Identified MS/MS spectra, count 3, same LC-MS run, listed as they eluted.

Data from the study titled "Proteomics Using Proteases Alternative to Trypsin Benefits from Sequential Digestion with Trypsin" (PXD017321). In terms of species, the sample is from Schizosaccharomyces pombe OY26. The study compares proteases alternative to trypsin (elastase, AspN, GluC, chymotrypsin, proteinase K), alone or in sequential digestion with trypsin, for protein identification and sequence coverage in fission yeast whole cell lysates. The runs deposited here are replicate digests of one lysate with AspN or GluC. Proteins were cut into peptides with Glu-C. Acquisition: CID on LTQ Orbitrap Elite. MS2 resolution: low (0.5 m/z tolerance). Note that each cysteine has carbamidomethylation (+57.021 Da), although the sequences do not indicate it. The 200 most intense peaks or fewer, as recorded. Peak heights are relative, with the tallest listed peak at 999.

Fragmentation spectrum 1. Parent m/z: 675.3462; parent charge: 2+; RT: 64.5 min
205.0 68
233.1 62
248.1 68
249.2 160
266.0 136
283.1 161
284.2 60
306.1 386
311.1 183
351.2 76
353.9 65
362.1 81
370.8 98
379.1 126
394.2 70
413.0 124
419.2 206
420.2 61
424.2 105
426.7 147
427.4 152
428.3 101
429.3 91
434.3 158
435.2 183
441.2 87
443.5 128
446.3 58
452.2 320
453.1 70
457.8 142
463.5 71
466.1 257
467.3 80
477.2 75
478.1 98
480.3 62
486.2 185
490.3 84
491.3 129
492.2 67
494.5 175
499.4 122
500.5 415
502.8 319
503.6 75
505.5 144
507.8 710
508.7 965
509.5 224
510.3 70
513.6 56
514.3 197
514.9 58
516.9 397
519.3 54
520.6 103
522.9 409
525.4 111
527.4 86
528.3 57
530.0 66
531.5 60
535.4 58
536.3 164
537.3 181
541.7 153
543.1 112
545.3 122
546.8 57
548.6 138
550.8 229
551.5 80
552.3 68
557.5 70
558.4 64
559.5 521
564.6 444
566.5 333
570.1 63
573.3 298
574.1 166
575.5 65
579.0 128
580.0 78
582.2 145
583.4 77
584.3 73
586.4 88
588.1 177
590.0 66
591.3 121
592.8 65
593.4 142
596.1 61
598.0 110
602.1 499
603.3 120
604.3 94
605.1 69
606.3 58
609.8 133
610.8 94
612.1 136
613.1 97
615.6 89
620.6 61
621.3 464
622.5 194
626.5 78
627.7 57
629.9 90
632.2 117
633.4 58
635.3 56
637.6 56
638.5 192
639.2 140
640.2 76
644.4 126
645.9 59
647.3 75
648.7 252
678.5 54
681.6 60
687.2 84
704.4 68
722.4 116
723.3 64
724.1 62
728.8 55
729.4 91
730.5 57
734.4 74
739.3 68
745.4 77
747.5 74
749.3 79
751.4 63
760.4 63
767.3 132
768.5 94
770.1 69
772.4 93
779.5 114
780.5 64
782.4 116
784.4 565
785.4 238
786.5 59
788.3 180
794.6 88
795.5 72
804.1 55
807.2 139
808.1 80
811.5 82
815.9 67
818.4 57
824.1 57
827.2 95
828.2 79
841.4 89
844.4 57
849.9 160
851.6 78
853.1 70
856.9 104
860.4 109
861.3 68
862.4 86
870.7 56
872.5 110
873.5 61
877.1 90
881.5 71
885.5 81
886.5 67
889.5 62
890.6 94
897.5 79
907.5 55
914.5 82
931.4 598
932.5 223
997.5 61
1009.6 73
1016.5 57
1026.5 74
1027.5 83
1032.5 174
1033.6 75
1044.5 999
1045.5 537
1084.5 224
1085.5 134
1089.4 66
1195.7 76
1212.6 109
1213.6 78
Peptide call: HQKNIYFITGE [confident, 99%]
Molecular formula: C62H92N16O18 | Precursor error: +0.2 ppm | Order not fixed by the main ion series: N4-I5
Peak labels:
b8	1044.5
b7	931.4
b6	784.4
b8 isotope	1045.5
b10^2+	602.1
b5	621.3
b8^2+	522.9
y3	306.1
b6 isotope	785.4
y9	1084.5
b7 isotope	932.5
y4	419.2
b5 isotope	622.5
b2	266.0
y9 isotope	1085.5
b6-17	767.3
y10	1212.6
y6	729.4
b4-18	490.3
b8-17	1027.5
y10 isotope	1213.6
b3	394.2
b2-18	248.1
y2	205.0
a4	480.3
y4 isotope	420.2

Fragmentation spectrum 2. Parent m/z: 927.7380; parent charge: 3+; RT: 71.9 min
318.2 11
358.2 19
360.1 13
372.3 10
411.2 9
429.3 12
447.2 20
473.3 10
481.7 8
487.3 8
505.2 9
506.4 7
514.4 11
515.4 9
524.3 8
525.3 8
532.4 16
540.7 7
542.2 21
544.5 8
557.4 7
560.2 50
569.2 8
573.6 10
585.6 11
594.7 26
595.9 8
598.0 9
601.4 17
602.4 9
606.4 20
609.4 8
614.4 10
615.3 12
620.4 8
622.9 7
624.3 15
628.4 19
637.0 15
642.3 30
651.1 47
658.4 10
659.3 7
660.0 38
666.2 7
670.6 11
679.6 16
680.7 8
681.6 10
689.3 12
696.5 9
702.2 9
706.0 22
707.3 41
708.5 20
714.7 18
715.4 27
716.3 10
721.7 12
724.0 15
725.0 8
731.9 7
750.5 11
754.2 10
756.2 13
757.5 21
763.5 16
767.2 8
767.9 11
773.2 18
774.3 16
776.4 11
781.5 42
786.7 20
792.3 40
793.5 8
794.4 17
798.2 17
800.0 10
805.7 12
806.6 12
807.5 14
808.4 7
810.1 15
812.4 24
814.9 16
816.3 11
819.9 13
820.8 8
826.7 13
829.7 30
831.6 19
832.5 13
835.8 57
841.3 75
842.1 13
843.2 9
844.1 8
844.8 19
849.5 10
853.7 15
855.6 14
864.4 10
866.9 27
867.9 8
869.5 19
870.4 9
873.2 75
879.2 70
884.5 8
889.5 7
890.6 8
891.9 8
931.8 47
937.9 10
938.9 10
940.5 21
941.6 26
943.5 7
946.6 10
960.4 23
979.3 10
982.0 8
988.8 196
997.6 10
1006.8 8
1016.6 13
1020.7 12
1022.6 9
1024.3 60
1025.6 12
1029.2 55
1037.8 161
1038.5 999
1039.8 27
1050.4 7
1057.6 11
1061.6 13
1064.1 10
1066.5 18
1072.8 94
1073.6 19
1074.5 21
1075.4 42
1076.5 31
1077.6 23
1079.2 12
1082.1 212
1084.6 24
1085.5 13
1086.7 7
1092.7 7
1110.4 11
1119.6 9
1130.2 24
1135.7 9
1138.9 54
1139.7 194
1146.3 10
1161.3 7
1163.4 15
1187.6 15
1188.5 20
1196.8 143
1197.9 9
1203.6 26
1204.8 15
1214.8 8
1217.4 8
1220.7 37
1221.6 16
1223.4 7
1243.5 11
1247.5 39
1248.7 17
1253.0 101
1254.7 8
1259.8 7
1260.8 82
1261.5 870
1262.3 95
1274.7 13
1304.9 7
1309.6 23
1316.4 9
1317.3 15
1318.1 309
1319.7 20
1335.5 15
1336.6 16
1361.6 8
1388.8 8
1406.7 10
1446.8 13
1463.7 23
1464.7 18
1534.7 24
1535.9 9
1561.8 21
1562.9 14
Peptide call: SIHGGSSWGAGSYAGADGSRNVSDDELE [confident, 99%]
Molecular formula: C114H169N35O47 | Precursor error: +0.4 ppm | Order not fixed by the main ion series: S1-W8, G9-A10, G11-S12, G15-D17, G18-N21, S23-D24, L27-E28
Peak labels:
b26^2+	1261.5
b21^2+	988.8
b22^2+	1037.8
b25^2+	1196.8
b26-17^2+	1253.0
b23-18^2+	1072.8
b24^2+	1138.9
b17^2+	781.5
y6	707.3
b13	1247.5
b14^2+	660.0
y11	1220.7
y11-17	1203.6
y15	1534.7
b8	812.4
b12	1084.6
y14	1463.7
b10	940.5
b17	1561.8
y14 isotope	1464.7
b13 isotope	1248.7
y11 isotope	1221.6
b17 isotope	1562.9
b12 isotope	1085.5

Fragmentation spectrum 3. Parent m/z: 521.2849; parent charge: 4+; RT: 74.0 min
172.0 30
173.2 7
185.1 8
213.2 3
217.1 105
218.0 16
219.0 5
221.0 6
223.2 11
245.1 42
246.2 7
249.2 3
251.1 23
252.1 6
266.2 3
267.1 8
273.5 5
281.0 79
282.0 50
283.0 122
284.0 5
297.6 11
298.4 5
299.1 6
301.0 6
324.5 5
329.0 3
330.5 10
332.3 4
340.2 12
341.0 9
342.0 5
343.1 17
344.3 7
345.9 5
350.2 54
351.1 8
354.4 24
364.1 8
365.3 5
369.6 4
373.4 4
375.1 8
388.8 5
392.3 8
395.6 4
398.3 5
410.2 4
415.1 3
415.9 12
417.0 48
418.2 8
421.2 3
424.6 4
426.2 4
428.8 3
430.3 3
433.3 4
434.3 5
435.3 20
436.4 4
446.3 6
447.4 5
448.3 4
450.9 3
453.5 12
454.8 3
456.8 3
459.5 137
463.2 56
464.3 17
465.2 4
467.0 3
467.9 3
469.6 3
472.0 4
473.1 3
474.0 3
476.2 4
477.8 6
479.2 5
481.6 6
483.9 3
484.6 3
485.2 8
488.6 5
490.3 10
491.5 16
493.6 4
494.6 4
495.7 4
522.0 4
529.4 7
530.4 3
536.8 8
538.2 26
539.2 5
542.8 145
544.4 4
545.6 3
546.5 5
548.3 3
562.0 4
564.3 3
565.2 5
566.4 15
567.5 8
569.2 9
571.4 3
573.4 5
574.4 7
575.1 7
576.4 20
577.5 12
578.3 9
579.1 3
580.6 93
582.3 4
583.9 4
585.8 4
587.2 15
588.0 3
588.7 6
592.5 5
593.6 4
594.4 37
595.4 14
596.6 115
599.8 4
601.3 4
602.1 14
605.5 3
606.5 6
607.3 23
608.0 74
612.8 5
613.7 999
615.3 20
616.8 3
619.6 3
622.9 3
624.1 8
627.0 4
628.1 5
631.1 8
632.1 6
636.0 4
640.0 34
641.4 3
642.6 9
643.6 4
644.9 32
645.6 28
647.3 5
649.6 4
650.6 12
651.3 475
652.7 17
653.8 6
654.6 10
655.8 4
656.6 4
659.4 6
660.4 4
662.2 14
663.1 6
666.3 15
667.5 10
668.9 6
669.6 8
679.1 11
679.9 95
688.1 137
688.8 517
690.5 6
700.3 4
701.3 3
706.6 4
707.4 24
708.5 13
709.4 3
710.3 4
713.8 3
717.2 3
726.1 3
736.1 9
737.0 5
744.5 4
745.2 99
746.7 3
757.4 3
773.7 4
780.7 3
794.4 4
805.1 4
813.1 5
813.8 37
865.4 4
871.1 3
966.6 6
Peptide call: MIVLHLPSPKTAQQYRAE [confident, 99%]
Molecular formula: C93H152N26O26S | Precursor error: +0.6 ppm | Order not fixed by the main ion series: P7-S8, P9-A12, Y15-E18
Peak labels:
y16^3+	613.7
y12^2+	688.8
y17^3+	651.3
y14^3+	542.8
y12^3+	459.5
y10^2+	596.6
a2	217.1
y13^2+	745.2
y15^3+	580.6
b2	245.1
b5	594.4
y14^2+	813.8
b12^2+	644.9
y4	538.2
b6	707.4
b6^2+	354.4
b5-18	576.4
b5 isotope	595.4
b6 isotope	708.5
y4 isotope	539.2